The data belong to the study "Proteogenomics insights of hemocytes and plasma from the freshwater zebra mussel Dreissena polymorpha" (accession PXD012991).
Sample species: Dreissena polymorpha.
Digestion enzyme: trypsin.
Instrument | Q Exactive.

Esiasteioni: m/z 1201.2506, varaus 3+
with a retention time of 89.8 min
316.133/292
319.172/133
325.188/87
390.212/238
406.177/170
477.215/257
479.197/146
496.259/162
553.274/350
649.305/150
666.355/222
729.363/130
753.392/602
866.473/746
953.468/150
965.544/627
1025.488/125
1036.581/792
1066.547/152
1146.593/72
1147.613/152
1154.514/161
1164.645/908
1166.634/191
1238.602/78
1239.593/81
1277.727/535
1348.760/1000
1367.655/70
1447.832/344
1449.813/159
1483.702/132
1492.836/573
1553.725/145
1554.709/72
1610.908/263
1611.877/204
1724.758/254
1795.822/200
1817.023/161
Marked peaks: {"y_3": 319.17, "y_4": 390.21, "y_5": 553.27, "y_6": 666.36, "y_7": 753.39, "y_8": 866.47, "y_9": 965.54, "y_10": 1036.58, "y_11": 1164.65, "y_12": 1277.73, "y_13": 1348.76, "y_14": 1447.83, "y_15": 1610.91, "b_8": 1025.49, "b_9": 1154.51, "y_11-NH3": 1147.61, "b_6-H2O": 729.36, "int. PAM[+15.9949]": 316.13, "int. PAM[+15.9949]Y": 479.20, "int. PAM[+15.9949]YVA": 649.31}
Match: EKM[+15.9949]TQIMFETFNC[+57.0215]PAM[+15.9949]YVAIQAVLSLYASGR
Confidence: good, 90%
Runners-up: EKMTQIM[+15.9949]FETFNC[+57.0215]PAM[+15.9949]YVAIQAVLSLYASGR - speculative, 5%
The doubt is over which residue is modified.
Modifications: oxidation on M3, carbamidomethylation on C13 and oxidation on M16; Theoretical neutral mass: 3600.7125 Da; Mass error: +4.8 ppm; Explained intensity: 70%; Neutral mass: 3600.730 Da; Order taken from the database: E1-F8, T10-M16, S29-R31